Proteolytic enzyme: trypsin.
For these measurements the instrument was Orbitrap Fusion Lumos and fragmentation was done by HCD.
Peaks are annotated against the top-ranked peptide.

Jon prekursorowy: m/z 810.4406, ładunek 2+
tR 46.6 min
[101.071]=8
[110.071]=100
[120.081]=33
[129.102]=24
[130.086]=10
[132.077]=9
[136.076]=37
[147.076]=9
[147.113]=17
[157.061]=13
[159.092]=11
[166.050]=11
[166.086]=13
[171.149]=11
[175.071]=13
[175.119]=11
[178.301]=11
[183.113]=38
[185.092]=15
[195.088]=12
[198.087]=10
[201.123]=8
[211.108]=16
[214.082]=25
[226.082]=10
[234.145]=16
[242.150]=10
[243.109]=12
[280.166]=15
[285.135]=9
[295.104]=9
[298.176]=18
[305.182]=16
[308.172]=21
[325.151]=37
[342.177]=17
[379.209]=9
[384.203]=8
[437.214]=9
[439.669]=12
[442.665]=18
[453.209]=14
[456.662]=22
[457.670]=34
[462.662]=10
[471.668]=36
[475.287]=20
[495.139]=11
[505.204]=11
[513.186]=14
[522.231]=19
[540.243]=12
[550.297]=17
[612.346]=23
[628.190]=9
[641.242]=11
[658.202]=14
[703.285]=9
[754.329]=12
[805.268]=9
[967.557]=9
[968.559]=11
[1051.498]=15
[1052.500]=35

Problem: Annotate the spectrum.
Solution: y1 +K 147.113, y2 +S 234.145, y3 +A 305.182, y5 +GI 475.287, y6 +H 612.346, y9 +LEL 967.557, b2 +[-17.0265]-QV 211.108, b3 +N 325.151, b4 +Q 453.209, b5 +S 540.243, y1-H2O 129.102, y1-NH3 130.086, b5-H2O 522.231, a2 183.113, int GIA 242.150, int LHG 308.172, int VNQ 342.177, int HGIA 379.209, int ELHG 437.214, immonium Q 101.071, immonium H 110.071

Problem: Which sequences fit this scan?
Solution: [-17.0265]-QVNQSLLELHGIASK, probability 0.99

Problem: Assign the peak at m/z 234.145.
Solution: m/z 234.145 corresponds to y2, i.e. the last 2 residues (SK), charge 1+.

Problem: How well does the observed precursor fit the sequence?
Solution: m/z (calc) = 810.4412; error = -0.8 ppm.

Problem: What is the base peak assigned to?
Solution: m/z 110.071 corresponds to immonium H, i.e. the immonium ion of histidine.